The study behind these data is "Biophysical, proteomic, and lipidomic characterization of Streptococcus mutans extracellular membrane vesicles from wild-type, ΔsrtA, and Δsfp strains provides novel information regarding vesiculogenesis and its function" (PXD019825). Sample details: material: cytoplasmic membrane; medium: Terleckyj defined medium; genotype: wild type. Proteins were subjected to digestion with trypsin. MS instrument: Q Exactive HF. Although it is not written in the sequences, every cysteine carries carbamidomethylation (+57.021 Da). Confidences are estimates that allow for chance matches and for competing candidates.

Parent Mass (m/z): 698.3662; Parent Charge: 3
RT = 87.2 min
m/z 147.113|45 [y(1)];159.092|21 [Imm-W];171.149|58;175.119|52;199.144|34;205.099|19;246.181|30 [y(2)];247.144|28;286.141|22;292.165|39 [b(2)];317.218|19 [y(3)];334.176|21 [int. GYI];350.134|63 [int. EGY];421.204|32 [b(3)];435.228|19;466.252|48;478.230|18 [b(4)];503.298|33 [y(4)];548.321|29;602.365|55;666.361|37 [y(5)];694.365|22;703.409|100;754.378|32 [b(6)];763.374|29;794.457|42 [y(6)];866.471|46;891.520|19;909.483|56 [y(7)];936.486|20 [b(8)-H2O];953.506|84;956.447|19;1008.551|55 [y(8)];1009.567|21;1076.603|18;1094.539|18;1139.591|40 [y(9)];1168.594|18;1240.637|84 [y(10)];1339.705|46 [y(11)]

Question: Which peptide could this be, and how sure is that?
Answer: YKEGYIVTMVDKYWAVK (confidence 99%)